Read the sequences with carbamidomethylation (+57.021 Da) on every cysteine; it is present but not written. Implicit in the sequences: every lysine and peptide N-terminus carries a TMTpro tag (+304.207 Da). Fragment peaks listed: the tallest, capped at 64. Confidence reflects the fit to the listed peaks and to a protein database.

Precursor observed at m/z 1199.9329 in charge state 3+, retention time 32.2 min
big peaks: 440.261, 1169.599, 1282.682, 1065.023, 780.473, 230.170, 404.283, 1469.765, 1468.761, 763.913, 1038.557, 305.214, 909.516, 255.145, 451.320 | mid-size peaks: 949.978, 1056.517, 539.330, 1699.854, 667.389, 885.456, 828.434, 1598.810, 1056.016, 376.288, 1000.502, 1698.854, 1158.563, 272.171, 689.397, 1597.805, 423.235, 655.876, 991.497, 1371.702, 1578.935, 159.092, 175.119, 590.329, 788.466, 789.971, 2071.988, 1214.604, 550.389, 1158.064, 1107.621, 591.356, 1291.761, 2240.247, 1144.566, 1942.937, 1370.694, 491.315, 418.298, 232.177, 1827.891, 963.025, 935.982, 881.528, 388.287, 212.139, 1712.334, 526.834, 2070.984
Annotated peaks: [(175.12, "y1"), (272.17, "y2"), (440.26, "y4"), (539.33, "y5"), (667.39, "y6"), (780.47, "y7"), (909.52, "y8"), (1038.56, "y9"), (1169.60, "y10"), (1282.68, "y11"), (1468.76, "y12"), (1597.81, "y13"), (1698.85, "y14"), (1827.89, "y15"), (2070.98, "y17"), (404.28, "b1"), (491.32, "b2"), (526.83, "b4^2"), (591.36, "b5^2"), (655.88, "b6^2"), (763.91, "b8^2"), (828.43, "b9^2"), (885.46, "b10^2"), (949.98, "b11^2"), (1000.50, "b12^2"), (1065.02, "b13^2"), (1158.06, "b14^2"), (1214.60, "b15^2"), (255.15, "y2-NH3"), (423.24, "y4-NH3"), (991.50, "b12-H2O^2"), (1056.02, "b13-H2O^2"), (1056.52, "b13-NH3^2"), (376.29, "a1"), (159.09, "imm. W"), (305.21, "cleaved tag"), (1158.56, "b14^2+i"), (1469.77, "y12+i"), (1598.81, "y13+i"), (1699.85, "y14+i"), (2071.99, "y17+i")]
Peptide call: VSKEEETDENETEWLMEEIQVPAPR isolated at M+1, very likely
PTMs: only the fixed ones
Intensity explained: 79%
From protein: Cation-independent mannose-6-phosphate receptor (Igf2r, Q07113)
Position in protein: 2346-2370
Species: Mus musculus
Measured neutral mass: 3596.777 Da (M+1 peak)
Stretches of unproven order: K3-E4, T7-D8, P22-A23

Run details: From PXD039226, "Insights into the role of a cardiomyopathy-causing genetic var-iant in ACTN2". Organism(s): Mus musculus. Experimental condition: strain: C57BL/6J; material: embryonic heart ventricle; time: embryonic day 15.5; multiplexed genotypes: wild type and homozygous Actn2 p.Met228Thr (6 each). Peptides were generated by digestion with trypsin. The data come from Q Exactive HF.